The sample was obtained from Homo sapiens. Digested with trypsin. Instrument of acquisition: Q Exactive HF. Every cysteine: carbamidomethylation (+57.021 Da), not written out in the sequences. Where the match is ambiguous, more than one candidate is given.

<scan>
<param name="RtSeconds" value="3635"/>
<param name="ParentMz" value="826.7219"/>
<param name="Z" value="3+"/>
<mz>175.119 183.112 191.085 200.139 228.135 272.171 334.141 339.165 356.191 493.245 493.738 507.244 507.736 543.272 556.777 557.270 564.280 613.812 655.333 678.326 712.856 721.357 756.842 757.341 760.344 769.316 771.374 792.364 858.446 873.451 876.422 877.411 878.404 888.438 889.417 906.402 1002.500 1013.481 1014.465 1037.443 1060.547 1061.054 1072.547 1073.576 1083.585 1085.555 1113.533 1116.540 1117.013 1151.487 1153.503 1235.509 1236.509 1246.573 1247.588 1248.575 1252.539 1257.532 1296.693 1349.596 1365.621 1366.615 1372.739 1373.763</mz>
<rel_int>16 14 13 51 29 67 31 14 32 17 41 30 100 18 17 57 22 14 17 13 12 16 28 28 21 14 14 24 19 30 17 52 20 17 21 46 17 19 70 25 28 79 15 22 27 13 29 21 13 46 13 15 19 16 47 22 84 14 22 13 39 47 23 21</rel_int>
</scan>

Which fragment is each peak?
175.119 -> y1 +R, 272.171 -> y2 +P, 564.280 -> y4 +YE, 678.326 -> y5 +N, 792.364 -> y6 +N, 906.402 -> y7 +N, 1037.443 -> y8 +M, 1151.487 -> y9 +N, 1252.539 -> y10 +T, 1365.621 -> y11 +I, 877.411 -> b7, 1014.465 -> b8 +H, 507.736 -> b8(2+), 1113.533 -> b9 +V, 557.270 -> b9(2+), 613.812 -> b10(2+) +I, 721.357 -> b12(2+) +TN, 1235.509 -> y10-NH3, 655.333 -> b11-H2O(2+), 1236.509 -> y10-NH3 iso1, 1366.615 -> y11 iso1

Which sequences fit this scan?
DQ[Deamidated]TIRFDHVITNMNNNYEPR
P(correct): 95%